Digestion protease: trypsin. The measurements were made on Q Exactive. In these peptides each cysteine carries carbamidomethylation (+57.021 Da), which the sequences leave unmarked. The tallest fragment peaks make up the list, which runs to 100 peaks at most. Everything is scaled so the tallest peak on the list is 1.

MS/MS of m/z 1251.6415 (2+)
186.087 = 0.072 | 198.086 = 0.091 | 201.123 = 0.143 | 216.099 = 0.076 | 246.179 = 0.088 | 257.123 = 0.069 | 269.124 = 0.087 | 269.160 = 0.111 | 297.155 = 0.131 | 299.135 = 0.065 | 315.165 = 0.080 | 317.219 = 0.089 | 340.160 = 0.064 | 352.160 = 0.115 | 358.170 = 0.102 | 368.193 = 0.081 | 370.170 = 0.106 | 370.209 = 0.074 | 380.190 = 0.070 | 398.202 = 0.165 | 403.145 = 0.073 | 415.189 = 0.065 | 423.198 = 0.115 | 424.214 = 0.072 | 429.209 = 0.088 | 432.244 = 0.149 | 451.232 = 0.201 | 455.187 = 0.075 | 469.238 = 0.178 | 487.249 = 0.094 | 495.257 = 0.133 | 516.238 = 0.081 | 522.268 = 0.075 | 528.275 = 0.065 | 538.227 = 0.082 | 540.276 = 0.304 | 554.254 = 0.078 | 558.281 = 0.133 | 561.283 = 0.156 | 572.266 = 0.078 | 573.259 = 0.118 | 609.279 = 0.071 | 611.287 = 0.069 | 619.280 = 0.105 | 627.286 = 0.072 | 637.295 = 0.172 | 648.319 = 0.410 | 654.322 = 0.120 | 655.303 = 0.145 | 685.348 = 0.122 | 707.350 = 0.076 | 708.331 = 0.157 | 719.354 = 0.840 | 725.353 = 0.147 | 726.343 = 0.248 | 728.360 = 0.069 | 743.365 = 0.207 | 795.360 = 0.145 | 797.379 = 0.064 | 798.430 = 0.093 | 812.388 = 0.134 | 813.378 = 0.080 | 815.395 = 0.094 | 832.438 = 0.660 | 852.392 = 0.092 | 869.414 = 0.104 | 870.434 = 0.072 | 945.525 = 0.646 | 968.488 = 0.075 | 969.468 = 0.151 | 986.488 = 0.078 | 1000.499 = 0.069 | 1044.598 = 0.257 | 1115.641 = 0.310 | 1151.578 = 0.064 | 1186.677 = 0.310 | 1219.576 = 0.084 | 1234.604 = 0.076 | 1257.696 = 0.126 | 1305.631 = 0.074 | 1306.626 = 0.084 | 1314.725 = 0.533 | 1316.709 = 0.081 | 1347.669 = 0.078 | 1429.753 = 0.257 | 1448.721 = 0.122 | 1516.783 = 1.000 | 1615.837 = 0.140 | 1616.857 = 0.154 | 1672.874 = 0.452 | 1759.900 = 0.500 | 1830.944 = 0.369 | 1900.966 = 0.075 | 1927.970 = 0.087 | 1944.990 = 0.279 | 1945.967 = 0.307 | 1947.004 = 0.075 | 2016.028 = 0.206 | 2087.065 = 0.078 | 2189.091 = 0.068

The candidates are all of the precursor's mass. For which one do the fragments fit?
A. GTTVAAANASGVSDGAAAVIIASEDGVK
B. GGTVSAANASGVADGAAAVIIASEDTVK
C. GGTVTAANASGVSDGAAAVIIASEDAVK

Best fit: C
Matched b and y ions per candidate: 2 for A, 3 for B and 28 for C.

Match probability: 0.99
Peak labels:
mz,ion
186.087,int AN
198.086,b3-H2O
201.123,int TV
216.099,b3
246.179,y2
257.123,int AAN
297.155,b4-H2O
315.165,b4
317.219,y3
358.170,int TAAN
398.202,b5-H2O
403.145,int ASED
432.244,y4
469.238,b6-H2O
487.249,b6
540.276,b7-H2O
558.281,b7
561.283,y5
648.319,y6
654.322,b8-H2O
655.303,b8-NH3
719.354,y7
725.353,b9-H2O
726.343,b9-NH3
743.365,b9
812.388,b10-H2O
813.378,b10-NH3
832.438,y8
869.414,b11-H2O
945.525,y9
968.488,b12-H2O
969.468,b12-NH3
986.488,b12
1044.598,y10
1115.641,y11
1186.677,y12
1257.696,y13
1314.725,y14
1429.753,y15
1516.783,y16
1615.837,y17
1672.874,y18
1759.900,y19
1830.944,y20
1927.970,y21-NH3
1944.990,y21
2016.028,y22
2087.065,y23